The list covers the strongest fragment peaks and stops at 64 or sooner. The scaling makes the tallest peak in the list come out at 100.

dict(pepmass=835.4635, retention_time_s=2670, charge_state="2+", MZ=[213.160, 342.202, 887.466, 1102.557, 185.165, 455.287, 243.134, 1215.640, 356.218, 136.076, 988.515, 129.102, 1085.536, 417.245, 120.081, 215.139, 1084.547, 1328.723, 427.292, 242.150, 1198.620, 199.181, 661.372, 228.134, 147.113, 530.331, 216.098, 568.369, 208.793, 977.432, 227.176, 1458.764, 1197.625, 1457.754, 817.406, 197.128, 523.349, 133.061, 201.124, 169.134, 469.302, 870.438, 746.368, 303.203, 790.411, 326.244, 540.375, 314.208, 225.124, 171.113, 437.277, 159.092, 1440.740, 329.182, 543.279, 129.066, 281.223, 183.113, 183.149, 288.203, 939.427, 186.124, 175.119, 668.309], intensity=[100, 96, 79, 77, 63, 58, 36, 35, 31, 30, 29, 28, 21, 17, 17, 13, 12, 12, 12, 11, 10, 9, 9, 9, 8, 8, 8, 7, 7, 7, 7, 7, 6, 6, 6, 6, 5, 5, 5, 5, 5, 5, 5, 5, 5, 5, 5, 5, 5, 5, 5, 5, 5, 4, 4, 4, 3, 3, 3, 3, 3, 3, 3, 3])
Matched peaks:
ion	m/z
y1-H2O	129.102
y1	147.113
a2	185.165
internal-LI-CO	199.181
b2	213.160
internal-LE-CO	215.139
internal-NT	216.098
internal-LE-H2O	225.124
internal-LI	227.176
internal-IN	228.134
internal-LE	243.134
y3	303.203
a3	314.208
internal-INT	329.182
b3	342.202
internal-LEL	356.218
y4	417.245
a4	427.292
b4-H2O	437.277
b4	455.287
internal-LELI	469.302
y5	530.331
a5	540.375
b5	568.369
y6	661.372
y7	790.411
y8-NH3	870.438
y8	887.466
y9	988.515
y10-H2O	1084.547
y10-NH3	1085.536
y10	1102.557
y11-H2O	1197.625
y11-NH3	1198.620
y11	1215.640
y12	1328.723
y13-NH3	1440.740
Putative IDs: {"VLELINTPEMLNGVK": "99%"}
Formula: C74H128N18O23S; Calculated mass: 1668.9120 Da; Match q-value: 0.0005; Neutral mass: 1668.912 Da; Stretches of unproven order: V1-L2, G13-V14

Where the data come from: Proteolysis was carried out with trypsin. The mass spectrometer used was Q Exactive HF, with HCD as the fragmentation method.